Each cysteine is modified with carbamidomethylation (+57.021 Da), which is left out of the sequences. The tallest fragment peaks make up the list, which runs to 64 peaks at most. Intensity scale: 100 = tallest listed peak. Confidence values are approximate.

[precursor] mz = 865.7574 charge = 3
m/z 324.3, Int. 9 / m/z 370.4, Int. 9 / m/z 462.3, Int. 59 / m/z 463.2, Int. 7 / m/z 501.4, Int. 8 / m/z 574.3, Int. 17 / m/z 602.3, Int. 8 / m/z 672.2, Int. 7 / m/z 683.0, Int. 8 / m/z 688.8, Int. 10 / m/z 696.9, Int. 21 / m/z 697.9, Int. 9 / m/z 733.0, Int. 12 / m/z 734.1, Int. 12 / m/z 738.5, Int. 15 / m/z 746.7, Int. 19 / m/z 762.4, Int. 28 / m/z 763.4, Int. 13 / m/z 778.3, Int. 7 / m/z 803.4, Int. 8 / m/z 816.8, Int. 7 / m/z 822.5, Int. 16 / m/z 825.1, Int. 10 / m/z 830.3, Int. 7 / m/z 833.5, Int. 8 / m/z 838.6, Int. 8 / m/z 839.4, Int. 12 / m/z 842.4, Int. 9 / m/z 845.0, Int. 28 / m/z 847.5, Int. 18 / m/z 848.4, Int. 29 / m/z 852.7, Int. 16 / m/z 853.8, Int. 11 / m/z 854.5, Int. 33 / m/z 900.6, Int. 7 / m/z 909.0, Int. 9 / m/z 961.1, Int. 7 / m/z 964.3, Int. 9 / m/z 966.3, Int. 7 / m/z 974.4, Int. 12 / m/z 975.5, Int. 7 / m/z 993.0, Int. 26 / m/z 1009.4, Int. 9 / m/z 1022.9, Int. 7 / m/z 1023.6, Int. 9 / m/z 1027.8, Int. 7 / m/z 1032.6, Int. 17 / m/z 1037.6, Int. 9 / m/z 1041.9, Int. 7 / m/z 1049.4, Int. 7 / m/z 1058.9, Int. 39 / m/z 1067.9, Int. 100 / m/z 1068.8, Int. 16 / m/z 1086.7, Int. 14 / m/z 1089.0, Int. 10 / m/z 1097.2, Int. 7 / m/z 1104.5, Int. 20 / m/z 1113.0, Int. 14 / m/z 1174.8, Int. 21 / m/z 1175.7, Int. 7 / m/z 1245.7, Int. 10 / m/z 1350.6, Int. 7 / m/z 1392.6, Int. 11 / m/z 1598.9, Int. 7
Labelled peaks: b21^2+ at 1067.9 | y4 at 462.3 | b21-18^2+ or b21-17^2+ at 1058.9 | y7 at 762.4 | b13^2+ at 696.9 | b11 at 1174.8 | y11 at 1104.5 | b14^2+ at 746.7 | b7-18 at 738.5 | y11-18 at 1086.7 | y7 isotope at 763.4 | b19^2+ at 974.4 | b13 at 1392.6 | b12 at 1245.7 | y24^3+ at 842.4 | y12^2+ at 602.3 | y4 isotope at 463.2 | y13 at 1350.6 | b11 isotope at 1175.7 | y20^2+ at 1041.9 | y16^2+ at 816.8
Best candidate: AVTELNQHAPLAM[Oxidation]VGDGINDAPAM[Oxidation]K
Assignment confidence: fairly confident
Modified residues: oxidation on M13 and oxidation on M24; Chemical formula: C109H179N31O38S2; Calculated mass: 2594.2469 Da; Source protein: Zinc/cadmium/lead-transporting P-type ATPase (zntA, P37617); Position in protein: 613-637; Species: Escherichia coli; Residues the ladder does not order: V2-L5, N6-A9, P10-L11, G15-I18, D20-A21, P22-K25

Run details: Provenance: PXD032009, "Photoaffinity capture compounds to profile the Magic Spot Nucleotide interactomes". The study covers Escherichia coli and Salmonella enterica subsp. enterica serovar Typhimurium. Trifunctional photoaffinity capture compounds carrying Magic Spot Nucleotides (ppGpp, pppGpp, pGpp, ppApp) were used to pull down interacting proteins from Escherichia coli and Salmonella typhimurium lysates. Pull-downs were compared with a competition control containing excess free nucleotide to identify putative receptors in cytosolic and membrane fractions. Protein cleavage by trypsin. Expect fragment mass errors of up to 0.5 m/z.